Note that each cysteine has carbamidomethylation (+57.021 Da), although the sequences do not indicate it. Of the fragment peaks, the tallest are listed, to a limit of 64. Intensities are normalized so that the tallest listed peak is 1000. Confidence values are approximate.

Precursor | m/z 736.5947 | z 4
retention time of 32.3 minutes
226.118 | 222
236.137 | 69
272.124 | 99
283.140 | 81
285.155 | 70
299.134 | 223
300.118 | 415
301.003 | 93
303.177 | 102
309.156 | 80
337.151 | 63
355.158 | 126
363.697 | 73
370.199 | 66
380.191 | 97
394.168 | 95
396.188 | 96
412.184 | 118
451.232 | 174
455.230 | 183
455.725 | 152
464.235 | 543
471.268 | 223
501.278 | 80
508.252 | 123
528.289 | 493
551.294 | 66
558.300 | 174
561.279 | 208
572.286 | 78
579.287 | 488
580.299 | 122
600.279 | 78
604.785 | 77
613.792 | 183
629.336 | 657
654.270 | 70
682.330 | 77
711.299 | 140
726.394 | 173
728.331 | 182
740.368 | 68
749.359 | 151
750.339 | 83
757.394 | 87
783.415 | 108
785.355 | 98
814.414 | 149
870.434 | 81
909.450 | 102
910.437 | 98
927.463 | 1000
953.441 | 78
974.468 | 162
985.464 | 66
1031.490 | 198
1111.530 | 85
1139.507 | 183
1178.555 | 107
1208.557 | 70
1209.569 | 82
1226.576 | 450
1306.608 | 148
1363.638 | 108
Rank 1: GPPGAAGAP(ox)GPQGFQGPAGEP(ox)GEP(ox)GQTGPAGAR
P(correct): 70%
Fragment annotation: internal PQ 226.12 | y5²⁺ 236.14 | internal GPQ 283.14 | internal P(ox)GQ 299.13 | internal GEP(ox) 300.12 | y3 303.18 | b4 309.16 | internal PAGE 355.16 | y8-H2O²⁺ 370.20 | b5 380.19 | internal P(ox)GPQ 396.19 | b6 451.23 | y10-H2O²⁺ 455.23 | y10-NH3²⁺ 455.73 | y10²⁺ 464.24 | y5 471.27 | b7 508.25 | y6 528.29 | a8 551.29 | b8-H2O 561.28 | b8 579.29 | internal P(ox)GPQGF 600.28 | y13-H2O²⁺ 604.79 | y13²⁺ 613.79 | y7 629.34 | y8-NH3 740.37 | b10 749.36 | y8 757.39 | y9 814.41 | y10-H2O 909.45 | y10-NH3 910.44 | y10 927.46 | b12 974.47 | b13 1031.49 | b14 1178.56 | y13-H2O 1208.56 | y13-H2O 13C 1209.57 | y13 1226.58 | b15 1306.61 | b16 1363.64

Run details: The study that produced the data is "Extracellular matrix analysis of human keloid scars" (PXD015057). organism=Homo sapiens. Recorded for this sample: material: dermis (de-epithelialized skin); extract: 4 M guanidine hydrochloride (integral ECM fraction). Protease for the digest: trypsin. Measurements were performed with Q Exactive as the instrument.